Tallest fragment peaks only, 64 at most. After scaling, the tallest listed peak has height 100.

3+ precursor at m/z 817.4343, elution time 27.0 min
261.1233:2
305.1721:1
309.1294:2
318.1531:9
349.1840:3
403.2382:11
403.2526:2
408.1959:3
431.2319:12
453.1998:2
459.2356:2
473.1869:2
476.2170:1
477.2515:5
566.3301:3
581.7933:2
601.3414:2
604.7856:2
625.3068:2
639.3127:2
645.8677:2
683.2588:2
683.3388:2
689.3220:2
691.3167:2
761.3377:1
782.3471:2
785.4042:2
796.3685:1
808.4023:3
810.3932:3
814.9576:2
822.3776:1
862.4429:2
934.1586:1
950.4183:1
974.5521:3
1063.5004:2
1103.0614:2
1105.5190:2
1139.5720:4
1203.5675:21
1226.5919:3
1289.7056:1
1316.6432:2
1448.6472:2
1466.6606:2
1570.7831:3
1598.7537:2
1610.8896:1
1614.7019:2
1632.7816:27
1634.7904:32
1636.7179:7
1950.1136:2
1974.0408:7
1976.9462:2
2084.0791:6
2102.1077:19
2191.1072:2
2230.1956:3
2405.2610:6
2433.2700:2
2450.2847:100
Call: [+57.0215]-YKQETDQLVSNLKEENTLLK [0.65] or YK[+57.0215]QETDQLVSNLKEENTLLK [0.25]
Same sequence; the site is what is uncertain.
Protein: Unconventional myosin-Va (Myo5a, Q99104)
Taxon: Mus musculus
Matched peaks (first sequence):
974.55 → y8
601.34 → y10^2
814.96 → y14^2
1974.04 → y17
2102.11 → y18
2230.20 → y19
349.18 → b2
477.25 → b3
822.38 → b6
950.42 → b7
1063.50 → b8
581.79 → b9^2
625.31 → b10^2
1976.95 → b16
2191.11 → b18
1610.89 → y14-H2O
2084.08 → y18-H2O
459.24 → b3-H2O
689.32 → b5-H2O
2450.28 → parent

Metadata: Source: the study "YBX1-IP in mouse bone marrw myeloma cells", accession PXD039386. This sample is of Mus musculus origin. Conditions of this sample: material: bone marrow myeloma cells; treatment: immunoprecipitation with anti-YBX1 antibody; extract: YBX1 immunoprecipitate, in-gel trypsin digest. enzyme=trypsin. The measurements used Q Exactive HF as the mass spectrometer and CID for fragmentation.